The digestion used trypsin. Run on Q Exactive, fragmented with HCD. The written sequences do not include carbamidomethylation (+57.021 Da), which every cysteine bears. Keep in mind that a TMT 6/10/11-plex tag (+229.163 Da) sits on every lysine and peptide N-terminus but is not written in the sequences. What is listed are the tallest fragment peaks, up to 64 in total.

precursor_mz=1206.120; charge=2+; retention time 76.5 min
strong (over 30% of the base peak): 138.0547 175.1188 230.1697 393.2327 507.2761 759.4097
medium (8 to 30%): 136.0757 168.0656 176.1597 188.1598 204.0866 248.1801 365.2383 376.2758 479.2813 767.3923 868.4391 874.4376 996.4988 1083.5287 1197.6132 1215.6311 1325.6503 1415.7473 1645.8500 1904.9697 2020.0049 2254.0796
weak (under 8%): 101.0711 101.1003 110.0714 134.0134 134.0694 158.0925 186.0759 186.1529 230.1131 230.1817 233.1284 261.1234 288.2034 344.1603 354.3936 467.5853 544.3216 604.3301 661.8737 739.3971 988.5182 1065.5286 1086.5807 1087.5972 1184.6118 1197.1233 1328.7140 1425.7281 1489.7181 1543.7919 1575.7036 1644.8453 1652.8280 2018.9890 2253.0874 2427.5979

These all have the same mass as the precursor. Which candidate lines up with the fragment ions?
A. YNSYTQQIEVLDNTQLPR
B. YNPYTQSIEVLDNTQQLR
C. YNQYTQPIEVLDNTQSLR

Candidate B. Match counts for b and y ions: 6 for A, 21 for B and 7 for C.

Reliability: very strong
Explained peaks: 230.1697 tag ion | 507.2761 b2 | 393.2327 b1 | 759.4097 y6 | 175.1188 y1 | 365.2383 a1 | 479.2813 a2 | 1197.6132 prec-NH3++ | 1904.9697 y16 | 1215.6311 y10 | 1325.6503 b9 | 1415.7473 y12 | 868.4391 b5 | 767.3923 b4 | 136.0757 imm(Y) | 874.4376 y7 | 1083.5287 b7 | 996.4988 b6 | 739.3971 a4 | 1086.5807 y9 | 233.1284 internal-PY-CO | 604.3301 b3 | 1652.8280 b12 | 1328.7140 y11 | 288.2034 y2 | 1644.8453 y14 | 158.0925 y1-NH3 | 1543.7919 y13 | 101.0711 imm(Q) | 261.1234 internal-PY | 544.3216 y4 | 230.1131 internal-TQ | 1065.5286 b7-H2O | 1197.1233 prec-H2O++